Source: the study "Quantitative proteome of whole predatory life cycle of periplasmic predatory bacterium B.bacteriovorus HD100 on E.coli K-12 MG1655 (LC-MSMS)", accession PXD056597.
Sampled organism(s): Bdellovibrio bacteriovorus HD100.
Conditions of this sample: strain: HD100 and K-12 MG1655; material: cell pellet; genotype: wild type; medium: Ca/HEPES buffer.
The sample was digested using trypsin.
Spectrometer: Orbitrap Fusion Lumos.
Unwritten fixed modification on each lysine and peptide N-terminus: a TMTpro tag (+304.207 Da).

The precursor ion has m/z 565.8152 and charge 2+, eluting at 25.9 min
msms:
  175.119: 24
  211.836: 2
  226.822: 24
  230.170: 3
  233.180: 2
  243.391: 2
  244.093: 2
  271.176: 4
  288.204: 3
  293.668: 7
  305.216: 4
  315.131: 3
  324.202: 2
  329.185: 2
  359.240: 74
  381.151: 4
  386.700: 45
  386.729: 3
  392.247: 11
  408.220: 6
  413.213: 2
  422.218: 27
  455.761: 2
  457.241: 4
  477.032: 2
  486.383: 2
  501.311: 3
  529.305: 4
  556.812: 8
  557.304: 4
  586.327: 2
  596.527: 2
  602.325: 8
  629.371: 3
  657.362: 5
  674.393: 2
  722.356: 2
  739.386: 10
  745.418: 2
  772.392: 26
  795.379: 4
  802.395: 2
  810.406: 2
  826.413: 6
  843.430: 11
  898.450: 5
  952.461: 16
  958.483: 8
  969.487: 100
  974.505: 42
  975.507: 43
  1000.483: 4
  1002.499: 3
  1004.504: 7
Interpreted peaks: y3 (359.240) | b5++ (386.700) | b6++ (422.218) | b5 (772.392) | y1 (175.119) | b1 (392.247) | b6 (843.430) | y7 (739.386) | precursor-H2O++ (556.812) | y6 (602.325) | b4 (657.362) | b2 (529.305) | precursor-NH3++ (557.304) | intact tag (305.216) | internal-HGAD (381.151) | y2-NH3 (271.176) | y4-NH3 (457.241) | a2 (501.311) | y2 (288.204) | a4 (629.371) | internal-GADA (315.131) | b6-H2O++ (413.213) | b3 (586.327) | internal-GAD (244.093) | y7-NH3 (722.356) | b4++ (329.185)
Rank 1: SHGADALR
How sure: 0.99
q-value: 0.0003 | Protein match: Leucine--tRNA ligase (leuS, Q6MQU3) | Location: 586-593 | Order taken from the database: none